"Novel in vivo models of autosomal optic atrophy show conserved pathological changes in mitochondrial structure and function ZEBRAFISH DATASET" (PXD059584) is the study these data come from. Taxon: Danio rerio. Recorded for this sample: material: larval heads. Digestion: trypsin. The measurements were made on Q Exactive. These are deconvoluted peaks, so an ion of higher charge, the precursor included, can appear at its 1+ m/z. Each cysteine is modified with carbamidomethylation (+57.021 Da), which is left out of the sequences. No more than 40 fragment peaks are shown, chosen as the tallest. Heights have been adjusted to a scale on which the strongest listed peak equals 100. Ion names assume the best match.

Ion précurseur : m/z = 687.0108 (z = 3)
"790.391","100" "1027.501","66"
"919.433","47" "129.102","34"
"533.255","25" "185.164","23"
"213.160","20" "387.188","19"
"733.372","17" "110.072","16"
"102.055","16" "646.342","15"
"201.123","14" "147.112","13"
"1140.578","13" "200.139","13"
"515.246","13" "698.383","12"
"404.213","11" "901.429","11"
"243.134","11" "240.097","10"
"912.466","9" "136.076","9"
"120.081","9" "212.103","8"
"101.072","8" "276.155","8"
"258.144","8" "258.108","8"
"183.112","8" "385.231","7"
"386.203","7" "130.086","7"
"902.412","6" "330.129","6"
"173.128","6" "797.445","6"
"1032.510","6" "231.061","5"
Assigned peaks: y1 +K = 147.112, y2 +E = 276.155, y3 +Q = 404.213, y4 +E = 533.255, y5 +L = 646.342, y6 +S = 733.372, y7 +G = 790.391, y8 +E = 919.433, y9 +L = 1032.510, b2 +AK = 200.139, b6 = 698.383, b7 +V = 797.445, b8 +D = 912.466, b9 +D = 1027.501, b10 +L = 1140.578, y1-H2O = 129.102, y1-NH3 = 130.086, y2-H2O = 258.144, y3-H2O = 386.203, y3-NH3 = 387.188, y4-H2O = 515.246, y8-H2O = 901.429, y8-NH3 = 902.412, b2-NH3 = 183.112, int(SL-CO) = 173.128, int(SL) = 201.123, int(DD) = 231.061, int(EQ-H2O) = 240.097, int(LE) = 243.134, int(EQ) = 258.108, int(VDD) = 330.129, Imm-Q = 101.072, Imm-E = 102.055
Candidate peptides:
  AKLEQQVDDLEGSLEQEK: 99%
PTMs: none; Chemical formula: C86H143N23O35; Intensity explained: 86%; Bond coverage: 13 of 17; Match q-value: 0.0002; Observed mass: 2058.011 Da; Order not shown by the fragments: A1-K2, L3-Q6